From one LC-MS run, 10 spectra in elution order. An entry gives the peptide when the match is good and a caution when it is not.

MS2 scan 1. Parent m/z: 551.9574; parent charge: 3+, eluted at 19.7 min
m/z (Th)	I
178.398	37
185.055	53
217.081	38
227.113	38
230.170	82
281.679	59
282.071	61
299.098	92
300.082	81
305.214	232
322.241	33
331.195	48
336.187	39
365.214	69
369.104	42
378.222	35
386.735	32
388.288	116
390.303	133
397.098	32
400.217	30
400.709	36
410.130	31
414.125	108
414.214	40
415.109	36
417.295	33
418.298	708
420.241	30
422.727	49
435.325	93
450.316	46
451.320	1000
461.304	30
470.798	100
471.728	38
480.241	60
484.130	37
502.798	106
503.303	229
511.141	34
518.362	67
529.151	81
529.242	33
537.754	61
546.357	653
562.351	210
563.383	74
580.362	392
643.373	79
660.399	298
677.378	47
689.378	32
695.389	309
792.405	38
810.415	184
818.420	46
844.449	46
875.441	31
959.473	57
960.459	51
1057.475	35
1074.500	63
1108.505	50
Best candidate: [TMTpro]-LQNS[Dehydrated]DDDEK[TMTpro]
Confidence in the match: fairly high, 90%
Lower-ranked matches: none found
Annotation: internal S[Dehydrated]D = 185.055, y2-H2O²⁺ = 281.679, internal S[Dehydrated]DD-H2O = 282.071, internal NS[Dehydrated]D = 299.098, internal S[Dehydrated]DD = 300.082, tag ion = 305.214, a1 = 390.303, internal NS[Dehydrated]DD = 414.125, internal S[Dehydrated]DDD = 415.109, b1 = 418.298, y1 = 451.320, a2 = 518.362, b2 = 546.357, y2-H2O = 562.351, y2 = 580.362, b3-NH3 = 643.373, b3 = 660.399, y3-H2O = 677.378, y3 = 695.389, y4-H2O = 792.405, y4 = 810.415, b5 = 844.449, b6 = 959.473, b7-NH3 = 1057.475, b7 = 1074.500, y7 = 1108.505

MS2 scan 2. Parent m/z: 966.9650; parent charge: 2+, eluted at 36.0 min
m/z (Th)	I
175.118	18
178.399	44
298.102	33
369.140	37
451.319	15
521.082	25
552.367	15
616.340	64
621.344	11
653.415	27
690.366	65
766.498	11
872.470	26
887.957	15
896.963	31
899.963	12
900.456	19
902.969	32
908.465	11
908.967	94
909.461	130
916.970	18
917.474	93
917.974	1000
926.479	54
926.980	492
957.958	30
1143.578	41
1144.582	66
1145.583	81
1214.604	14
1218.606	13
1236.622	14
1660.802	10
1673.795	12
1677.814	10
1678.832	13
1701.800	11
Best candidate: [TMTpro]-C[Carbamidomethyl]RS[Phospho]PGMLEPLGSSR with an M+2 precursor
Confidence in the match: medium, 80%
Lower-ranked matches: none found
Annotation: y1 = 175.118, y6 = 616.340, b2 = 621.344, b3-H3PO4 = 690.366, prec-H3PO4²⁺ = 916.970, prec-H3PO4²⁺ iso1 = 917.474, prec-H3PO4²⁺ iso2 = 917.974, y11 = 1143.578, y11 iso1 = 1144.582, y11 iso2 = 1145.583

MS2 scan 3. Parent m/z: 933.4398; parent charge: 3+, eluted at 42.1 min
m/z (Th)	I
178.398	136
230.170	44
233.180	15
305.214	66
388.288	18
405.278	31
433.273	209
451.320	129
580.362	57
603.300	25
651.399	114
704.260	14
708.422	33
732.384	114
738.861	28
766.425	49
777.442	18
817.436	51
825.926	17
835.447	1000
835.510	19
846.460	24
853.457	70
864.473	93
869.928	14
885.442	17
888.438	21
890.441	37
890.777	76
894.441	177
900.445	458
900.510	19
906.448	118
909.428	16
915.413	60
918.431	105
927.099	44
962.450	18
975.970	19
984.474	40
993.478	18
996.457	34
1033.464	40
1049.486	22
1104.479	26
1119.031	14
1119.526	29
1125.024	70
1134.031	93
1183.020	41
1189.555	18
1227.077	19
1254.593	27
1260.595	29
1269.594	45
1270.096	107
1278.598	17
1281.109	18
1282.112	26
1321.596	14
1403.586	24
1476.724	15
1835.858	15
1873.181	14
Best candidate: [TMTpro]-QPSDGMERPSSLMDSS[Phospho]QEK[TMTpro] with an M+1 precursor
Confidence in the match: medium, 75%
Lower-ranked matches: [TMTpro]-QPSDGMERPSSLMDS[Phospho]SQEK[TMTpro] with an M+1 precursor (very low, 20%)
Annotation, taking the likeliest candidate: tag ion = 305.214, a1 = 405.278, b1 = 433.273, y1 = 451.320, y2 = 580.362, b8²⁺ = 603.300, y3 = 708.422, b4 = 732.384, b11²⁺ = 738.861, y4-H3PO4 = 777.442, y12-H3PO4²⁺ = 825.926, y5-H3PO4 = 864.473, y13-H3PO4²⁺ = 890.441, prec-H3PO4³⁺ = 900.445, b14-H2O²⁺ = 909.428, b14²⁺ = 918.431, prec-H2O³⁺ = 927.099, y5 = 962.450, y15-H3PO4²⁺ = 984.474, b16-H3PO4²⁺ = 996.457, y15²⁺ = 1033.464, b7 = 1049.486, y18-H3PO4²⁺ = 1134.031, y18²⁺ = 1183.020, y8 = 1321.596, b14 = 1835.858

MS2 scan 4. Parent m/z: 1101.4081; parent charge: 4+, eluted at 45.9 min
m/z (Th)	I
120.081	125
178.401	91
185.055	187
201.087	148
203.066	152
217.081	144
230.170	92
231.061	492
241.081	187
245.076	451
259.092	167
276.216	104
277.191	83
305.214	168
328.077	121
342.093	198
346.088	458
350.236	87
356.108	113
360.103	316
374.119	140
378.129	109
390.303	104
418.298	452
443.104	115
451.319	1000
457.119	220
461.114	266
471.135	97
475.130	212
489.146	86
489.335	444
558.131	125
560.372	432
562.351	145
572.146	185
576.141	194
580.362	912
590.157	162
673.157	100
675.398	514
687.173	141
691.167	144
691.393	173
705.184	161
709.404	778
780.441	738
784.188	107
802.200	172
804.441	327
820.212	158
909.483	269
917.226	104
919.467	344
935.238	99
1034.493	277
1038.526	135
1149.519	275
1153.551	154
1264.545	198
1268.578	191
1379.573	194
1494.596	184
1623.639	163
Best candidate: [TMTpro]-LAADEDDDDDDEEDDDEDDDDDDFDDEEAEEK[TMTpro]A
Confidence in the match: fairly high, 90%
Lower-ranked matches: none found
Annotation: immonium F = 120.081, tag ion = 305.214, internal DED-H2O = 342.093, internal DDD = 346.088, internal DEE-H2O = 356.108, internal DED = 360.103, internal DEE = 374.119, internal DDF = 378.129, a1 = 390.303, b1 = 418.298, internal DDDD = 461.114, internal DEDD = 475.130, internal DDEE = 489.146, b2 = 489.335, b3 = 560.372, b4 = 675.398, internal EEK[TMTpro] = 691.393, y4 = 780.441, b5 = 804.441, b6 = 919.467, b7 = 1034.493, b8 = 1149.519, b9 = 1264.545, b10 = 1379.573, b11 = 1494.596, b12 = 1623.639

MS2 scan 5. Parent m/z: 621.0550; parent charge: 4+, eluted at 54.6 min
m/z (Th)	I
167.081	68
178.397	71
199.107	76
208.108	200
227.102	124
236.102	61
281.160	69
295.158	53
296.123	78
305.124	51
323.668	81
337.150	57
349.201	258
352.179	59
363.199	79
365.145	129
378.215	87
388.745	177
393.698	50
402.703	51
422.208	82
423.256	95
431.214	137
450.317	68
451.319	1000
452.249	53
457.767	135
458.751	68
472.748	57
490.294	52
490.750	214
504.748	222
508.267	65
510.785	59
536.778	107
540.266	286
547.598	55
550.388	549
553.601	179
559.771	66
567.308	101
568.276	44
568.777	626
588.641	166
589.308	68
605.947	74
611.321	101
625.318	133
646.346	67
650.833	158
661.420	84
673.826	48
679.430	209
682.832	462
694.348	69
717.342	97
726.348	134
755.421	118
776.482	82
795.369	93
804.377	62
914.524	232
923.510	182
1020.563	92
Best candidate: [TMTpro]-M[Oxidation]HGGTGFAGIDSSS[Phospho]PEVK[TMTpro]
Confidence in the match: fairly high, 90%
Lower-ranked matches: none found
Annotation: internal PE-CO = 199.107, internal PE = 227.102, b2²⁺ = 295.158, b3²⁺ = 323.668, b4²⁺ = 352.179, y4²⁺ = 388.745, b5-H2O²⁺ = 393.698, b5²⁺ = 402.703, b6-H2O²⁺ = 422.208, y5-H3PO4²⁺ = 423.256, b6²⁺ = 431.214, y1 = 451.319, b1 = 452.249, b7²⁺ = 504.748, b8²⁺ = 540.266, y2 = 550.388, b9-H2O²⁺ = 559.771, b9²⁺ = 568.777, b2 = 589.308, b10²⁺ = 625.318, y3-H2O = 661.420, b11-H2O²⁺ = 673.826, y3 = 679.430, b11²⁺ = 682.832, b12-H2O²⁺ = 717.342, b12²⁺ = 726.348, y4 = 776.482, b14-H3PO4²⁺ = 804.377

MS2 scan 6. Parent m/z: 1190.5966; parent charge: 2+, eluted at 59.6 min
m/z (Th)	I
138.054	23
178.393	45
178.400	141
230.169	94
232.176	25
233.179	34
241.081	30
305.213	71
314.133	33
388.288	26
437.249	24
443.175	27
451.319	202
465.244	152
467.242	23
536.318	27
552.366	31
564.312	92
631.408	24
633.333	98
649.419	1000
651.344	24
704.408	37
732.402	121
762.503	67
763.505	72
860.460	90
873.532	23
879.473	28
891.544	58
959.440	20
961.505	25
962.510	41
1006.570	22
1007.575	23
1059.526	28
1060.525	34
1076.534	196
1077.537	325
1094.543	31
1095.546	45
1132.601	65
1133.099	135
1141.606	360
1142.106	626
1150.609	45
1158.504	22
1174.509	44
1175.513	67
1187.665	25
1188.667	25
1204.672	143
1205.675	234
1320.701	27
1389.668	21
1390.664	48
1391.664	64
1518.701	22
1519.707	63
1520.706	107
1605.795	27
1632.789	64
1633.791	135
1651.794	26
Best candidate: [TMTpro]-C[Carbamidomethyl]VS[Phospho]VQTDPTDEIPTK[TMTpro] with an M+2 precursor
Confidence in the match: fairly high, 90%
Lower-ranked matches: [TMTpro]-C[Carbamidomethyl]VSVQT[Phospho]DPTDEIPTK[TMTpro] with an M+2 precursor (very low, 10%)
Annotation, taking the likeliest candidate: tag ion = 305.213, internal TDP = 314.133, a1 = 437.249, internal PTDE = 443.175, y1 = 451.319, b1 = 465.244, a2 = 536.318, y2 = 552.366, b2 = 564.312, y3-H2O = 631.408, b3-H3PO4 = 633.333, y3 = 649.419, y9-H2O²⁺ = 651.344, b4-H3PO4 = 732.402, y4 = 762.503, y4 iso1 = 763.505, b5-H3PO4 = 860.460, y5-H2O = 873.532, y5 = 891.544, b6-H3PO4 = 961.505, b6-H3PO4 iso1 = 962.510, y6 = 1006.570, y6 iso1 = 1007.575, b7-H3PO4 = 1076.534, b7-H3PO4 iso1 = 1077.537, b7 = 1174.509, b7 iso1 = 1175.513, y8 = 1204.672, y8 iso1 = 1205.675, b10-H3PO4 = 1389.668, b10-H3PO4 iso1 = 1390.664, b10-H3PO4 iso2 = 1391.664, b11-H3PO4 = 1518.701, b11-H3PO4 iso1 = 1519.707, b11-H3PO4 iso2 = 1520.706

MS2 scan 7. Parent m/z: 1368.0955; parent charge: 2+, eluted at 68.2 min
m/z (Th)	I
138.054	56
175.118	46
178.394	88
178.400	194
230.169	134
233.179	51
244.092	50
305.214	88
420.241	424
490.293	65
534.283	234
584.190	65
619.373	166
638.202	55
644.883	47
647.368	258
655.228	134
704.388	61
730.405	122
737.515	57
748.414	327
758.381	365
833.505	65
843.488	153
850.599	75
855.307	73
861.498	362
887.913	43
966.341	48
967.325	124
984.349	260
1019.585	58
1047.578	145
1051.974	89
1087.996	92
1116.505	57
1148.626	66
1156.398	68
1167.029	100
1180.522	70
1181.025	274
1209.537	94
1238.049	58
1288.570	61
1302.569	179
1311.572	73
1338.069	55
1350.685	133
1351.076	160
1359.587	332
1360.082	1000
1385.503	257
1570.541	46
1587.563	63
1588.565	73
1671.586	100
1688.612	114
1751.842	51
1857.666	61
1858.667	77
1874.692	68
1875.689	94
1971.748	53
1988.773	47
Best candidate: [TMTpro]-DNLTLWTSDTQGDEAEAGEGGEN and a sodium ion in place of a proton (+21.982 Da), position not fixed by the fragments
Confidence in the match: fairly high, 90%
Lower-ranked matches: none found
Annotation: y2-H2O = 244.092, tag ion = 305.214, b1 = 420.241, b2 = 534.283, y6 = 584.190, a3 = 619.373, y7-NH3 = 638.202, b3 = 647.368, y7 = 655.228, b4-H2O = 730.405, b4 = 748.414, a5 = 833.505, b5-H2O = 843.488, y9 = 855.307, b5 = 861.498, y10-H2O = 966.341, y10-NH3 = 967.325, y10 = 984.349, a6 = 1019.585, b6 = 1047.578, b7 = 1148.626, y12 = 1156.398, b9 = 1350.685, prec-NH3²⁺ = 1359.587, prec-NH3²⁺ iso1 = 1360.082, y14 = 1385.503, y16-NH3 = 1570.541, y16 = 1587.563, y16 iso1 = 1588.565, y17-NH3 = 1671.586, y17 = 1688.612, b13 = 1751.842, y18-NH3 = 1857.666, y18-NH3 iso1 = 1858.667, y18 = 1874.692, y18 iso1 = 1875.689

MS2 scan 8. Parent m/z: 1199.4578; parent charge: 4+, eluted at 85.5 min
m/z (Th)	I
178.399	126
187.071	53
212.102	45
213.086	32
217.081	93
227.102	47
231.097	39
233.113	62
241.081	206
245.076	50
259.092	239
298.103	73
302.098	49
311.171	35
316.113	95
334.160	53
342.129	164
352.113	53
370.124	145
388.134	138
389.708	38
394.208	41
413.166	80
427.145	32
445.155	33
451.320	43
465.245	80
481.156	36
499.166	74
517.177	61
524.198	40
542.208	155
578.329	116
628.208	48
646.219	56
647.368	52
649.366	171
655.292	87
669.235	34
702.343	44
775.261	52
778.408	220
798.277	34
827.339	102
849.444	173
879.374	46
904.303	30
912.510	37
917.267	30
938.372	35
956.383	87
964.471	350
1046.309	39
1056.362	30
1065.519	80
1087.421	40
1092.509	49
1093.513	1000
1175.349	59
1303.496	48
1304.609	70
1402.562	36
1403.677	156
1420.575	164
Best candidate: [TMTpro]-C[Carbamidomethyl]LAEADEPNVT[Phospho]S[Phospho]EEEEEEEEEEEGEPEDAELGDEM[Oxidation]TDV with an M+2 precursor
Confidence in the match: medium, 70%
Lower-ranked matches: [TMTpro]-C[Carbamidomethyl]LAEADEPNVTS[Phospho]EEEEEEEEEEEGEPEDAELGDEM[Oxidation]T[Phospho]DV with an M+2 precursor (very low, 15%)
Annotation, taking the likeliest candidate: internal AD = 187.071, internal PN = 212.102, internal TD = 217.081, internal EP = 227.102, internal EE-CO = 231.097, y2 = 233.113, internal EE-H2O = 241.081, internal DE = 245.076, internal EE = 259.092, internal EAD-H2O = 298.103, internal GDE = 302.098, internal PNV = 311.171, internal EAD = 316.113, y3 = 334.160, internal DEP = 342.129, internal EEE-H2O = 370.124, internal EEE = 388.134, internal ADEP = 413.166, internal EADE = 445.155, b1 = 465.245, internal EEEE = 517.177, internal PEDAE = 542.208, b2 = 578.329, b3 = 649.366, internal PEDAEL = 655.292, b4 = 778.408, b5 = 849.444, b6 = 964.471, a7 = 1065.519, b7 = 1093.513, b9 = 1304.609, b10 = 1403.677

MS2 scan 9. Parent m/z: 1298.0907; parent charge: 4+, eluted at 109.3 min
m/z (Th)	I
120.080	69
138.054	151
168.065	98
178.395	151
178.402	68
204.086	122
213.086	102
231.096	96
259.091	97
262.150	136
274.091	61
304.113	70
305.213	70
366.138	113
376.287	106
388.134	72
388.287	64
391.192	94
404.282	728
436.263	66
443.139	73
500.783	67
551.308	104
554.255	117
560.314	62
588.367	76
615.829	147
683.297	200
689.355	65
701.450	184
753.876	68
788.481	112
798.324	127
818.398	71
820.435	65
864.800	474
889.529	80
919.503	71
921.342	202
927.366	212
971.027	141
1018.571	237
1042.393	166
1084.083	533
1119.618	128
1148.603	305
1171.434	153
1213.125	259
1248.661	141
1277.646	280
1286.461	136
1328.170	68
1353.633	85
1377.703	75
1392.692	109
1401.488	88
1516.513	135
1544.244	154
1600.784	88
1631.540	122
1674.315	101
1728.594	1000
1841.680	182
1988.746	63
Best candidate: [TMTpro]-VPSISTETEEEEVK[TMTpro]EEETETSDLFLPDDDDEDEDEYESR with an M+1 precursor
Confidence in the match: high, 99%
Lower-ranked matches: none found
Annotation: immonium F = 120.080, internal PD = 213.086, internal TE = 231.096, internal EE = 259.091, y2 = 262.150, internal TSD = 304.113, tag ion = 305.213, a1 = 376.287, internal EEE = 388.134, y3 = 391.192, b1 = 404.282, internal PDDD = 443.139, y4 = 554.255, b3 = 588.367, y5 = 683.297, b4 = 701.450, b5 = 788.481, y6 = 798.324, internal K[TMTpro]EEE = 820.435, y14²⁺ = 864.800, b6 = 889.529, y15²⁺ = 921.342, y7 = 927.366, b7 = 1018.571, y8 = 1042.393, b14²⁺ = 1084.083, b8 = 1119.618, b15²⁺ = 1148.603, y9 = 1171.434, b16²⁺ = 1213.125, b9 = 1248.661, b17²⁺ = 1277.646, y10 = 1286.461, b18²⁺ = 1328.170, b10 = 1377.703, b19²⁺ = 1392.692, y11 = 1401.488, y12 = 1516.513, b22²⁺ = 1544.244, b23²⁺ = 1600.784, y13 = 1631.540, b24²⁺ = 1674.315, y14 = 1728.594, y15 = 1841.680, y16 = 1988.746

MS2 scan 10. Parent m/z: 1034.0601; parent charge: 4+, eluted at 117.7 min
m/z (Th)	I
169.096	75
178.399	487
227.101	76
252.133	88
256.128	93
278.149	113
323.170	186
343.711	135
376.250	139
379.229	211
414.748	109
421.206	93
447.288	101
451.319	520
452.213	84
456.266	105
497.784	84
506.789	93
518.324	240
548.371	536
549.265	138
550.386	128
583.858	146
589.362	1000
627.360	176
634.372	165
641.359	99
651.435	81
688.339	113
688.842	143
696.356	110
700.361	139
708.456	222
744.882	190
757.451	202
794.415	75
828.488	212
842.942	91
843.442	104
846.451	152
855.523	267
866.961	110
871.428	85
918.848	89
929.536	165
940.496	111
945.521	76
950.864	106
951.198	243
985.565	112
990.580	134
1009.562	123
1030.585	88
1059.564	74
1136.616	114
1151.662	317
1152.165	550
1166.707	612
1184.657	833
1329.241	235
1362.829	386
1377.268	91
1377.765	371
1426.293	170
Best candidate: [TMTpro]-AAAAPAATTAT[Phospho]PPPEGAPPQPGVHNLPVPTLFGTVK[TMTpro] with an M+1 precursor
Confidence in the match: fairly high, 85%
Lower-ranked matches: [TMTpro]-AAAAPAATT[Phospho]ATPPPEGAPPQPGVHNLPVPTLFGTVK[TMTpro] with an M+1 precursor (very low, 10%)
Annotation, taking the likeliest candidate: internal AP = 169.096, internal PE = 227.101, internal PPQ = 323.170, b1 = 376.250, internal PPPE = 421.206, b2 = 447.288, y1 = 451.319, internal PPEGA = 452.213, b3 = 518.324, internal PPPEGA = 549.265, y2 = 550.386, y8²⁺ = 583.858, b4 = 589.362, y3 = 651.435, y4 = 708.456, b6 = 757.451, b7 = 828.488, y5 = 855.523, b8 = 929.536, y25³⁺ = 950.864, y25³⁺ iso1 = 951.198, y16²⁺ = 990.580, b9 = 1030.585, y19²⁺ = 1151.662, y19²⁺ iso1 = 1152.165, y8 = 1166.707, b11-H3PO4 = 1184.657, y10 = 1362.829, y24²⁺ = 1377.268, y24²⁺ iso1 = 1377.765

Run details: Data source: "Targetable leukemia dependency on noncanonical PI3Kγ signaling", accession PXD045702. Organism: Homo sapiens. Urea lysis, reduction/alkylation, LysC/trypsin digestion, TMTpro-18plex labelling, Fe-NTA phosphopeptide enrichment (mini-phos), StageTip desalting; nanoLC on Accucore C18 column, Orbitrap Fusion Lumos with FAIMSpro, high-resolution MS2. Recorded for this sample: extract: phosphopeptide enrichment (Fe-NTA). For digestion, trypsin was used. Measured on Orbitrap Fusion Lumos (HCD).